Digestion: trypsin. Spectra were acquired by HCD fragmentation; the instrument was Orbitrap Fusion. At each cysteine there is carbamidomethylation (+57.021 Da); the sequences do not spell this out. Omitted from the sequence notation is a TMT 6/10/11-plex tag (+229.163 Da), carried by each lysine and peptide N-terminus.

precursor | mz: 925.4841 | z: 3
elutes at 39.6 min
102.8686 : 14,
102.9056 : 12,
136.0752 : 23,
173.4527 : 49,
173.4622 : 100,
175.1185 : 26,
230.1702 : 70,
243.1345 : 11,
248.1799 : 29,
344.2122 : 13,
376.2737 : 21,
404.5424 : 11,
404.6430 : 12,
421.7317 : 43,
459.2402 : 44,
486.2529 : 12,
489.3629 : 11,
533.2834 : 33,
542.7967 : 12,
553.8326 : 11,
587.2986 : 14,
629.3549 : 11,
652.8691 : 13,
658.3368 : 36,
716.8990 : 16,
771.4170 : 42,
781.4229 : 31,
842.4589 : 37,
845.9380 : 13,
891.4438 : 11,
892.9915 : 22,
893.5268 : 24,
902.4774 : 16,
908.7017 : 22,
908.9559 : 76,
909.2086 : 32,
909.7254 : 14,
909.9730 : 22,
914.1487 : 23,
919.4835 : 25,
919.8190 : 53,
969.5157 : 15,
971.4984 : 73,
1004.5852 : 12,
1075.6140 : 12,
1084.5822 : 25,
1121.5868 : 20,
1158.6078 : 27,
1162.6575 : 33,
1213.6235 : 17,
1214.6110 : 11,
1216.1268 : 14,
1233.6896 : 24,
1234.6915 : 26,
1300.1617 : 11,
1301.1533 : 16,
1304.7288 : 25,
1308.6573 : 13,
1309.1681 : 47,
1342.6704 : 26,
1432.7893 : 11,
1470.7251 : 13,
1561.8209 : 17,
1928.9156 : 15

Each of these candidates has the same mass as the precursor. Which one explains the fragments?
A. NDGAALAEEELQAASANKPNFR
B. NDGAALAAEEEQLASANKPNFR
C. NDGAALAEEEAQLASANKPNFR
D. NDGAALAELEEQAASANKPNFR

(D)
The b and y ions that match come to 23 for A, 15 for B, 17 for C and 28 for D.

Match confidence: 99%
Peak assignments: 175.1185 y1, 230.1702 cleaved tag, 243.1345 EL internal, 344.2122 b1, 459.2402 b2, 533.2834 y4, 587.2986 b4, 652.8691 y10 2+, 658.3368 b5, 716.8990 y11 2+, 771.4170 b6, 781.4229 y12 2+, 842.4589 b7, 845.9380 y13 2+, 902.4774 y14 2+, 919.4835 p-H2O 3+, 919.8190 p-NH3 3+, 971.4984 b8, 1004.5852 y6, 1075.6140 y7, 1084.5822 b9, 1121.5868 b18 2+, 1158.6078 y20 2+, 1162.6575 y8, 1213.6235 b10, 1216.1268 y21 2+, 1233.6896 y9, 1234.6915 y9 isotope, 1304.7288 y10, 1342.6704 b11, 1432.7893 y11, 1470.7251 b12, 1561.8209 y12